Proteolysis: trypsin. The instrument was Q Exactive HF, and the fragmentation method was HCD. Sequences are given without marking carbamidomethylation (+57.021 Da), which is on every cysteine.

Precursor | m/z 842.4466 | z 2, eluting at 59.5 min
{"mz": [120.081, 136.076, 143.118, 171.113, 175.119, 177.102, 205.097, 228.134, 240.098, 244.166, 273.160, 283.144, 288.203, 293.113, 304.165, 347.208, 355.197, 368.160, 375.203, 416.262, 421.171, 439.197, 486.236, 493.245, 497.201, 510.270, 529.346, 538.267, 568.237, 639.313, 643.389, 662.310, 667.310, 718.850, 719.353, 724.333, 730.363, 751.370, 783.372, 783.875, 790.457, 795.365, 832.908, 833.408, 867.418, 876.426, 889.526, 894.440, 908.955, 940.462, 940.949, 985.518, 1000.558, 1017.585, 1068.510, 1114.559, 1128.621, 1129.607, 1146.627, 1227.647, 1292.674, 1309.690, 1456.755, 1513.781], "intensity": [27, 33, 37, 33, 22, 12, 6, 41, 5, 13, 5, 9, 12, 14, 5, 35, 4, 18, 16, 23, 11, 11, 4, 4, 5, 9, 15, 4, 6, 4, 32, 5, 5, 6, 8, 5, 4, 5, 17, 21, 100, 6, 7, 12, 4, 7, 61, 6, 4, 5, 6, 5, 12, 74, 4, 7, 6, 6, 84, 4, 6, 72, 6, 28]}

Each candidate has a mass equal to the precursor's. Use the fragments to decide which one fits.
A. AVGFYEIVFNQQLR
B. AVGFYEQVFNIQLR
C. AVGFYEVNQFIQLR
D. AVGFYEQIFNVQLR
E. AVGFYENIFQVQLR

B

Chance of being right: 99%
Peak assignments:
120.081,Imm-F
136.076,Imm-Y
143.118,a2
171.113,b2
175.119,y1
177.102,GF-CO internal
205.097,GF internal
228.134,b3
288.203,y2
293.113,YE internal
304.165,VGF internal
347.208,a4
368.160,GFY internal
375.203,b4
416.262,y3
421.171,YEQ internal
497.201,GFYE internal
510.270,a5
529.346,y4
538.267,b5
568.237,FYEQ internal
639.313,a6
643.389,y5
667.310,b6
790.457,y6
795.365,b7
876.426,b8-H2O
889.526,y7
894.440,b8
1000.558,y8-NH3
1017.585,y8
1128.621,y9-H2O
1129.607,y9-NH3
1146.627,y9
1292.674,y10-NH3
1309.690,y10
1456.755,y11
1513.781,y12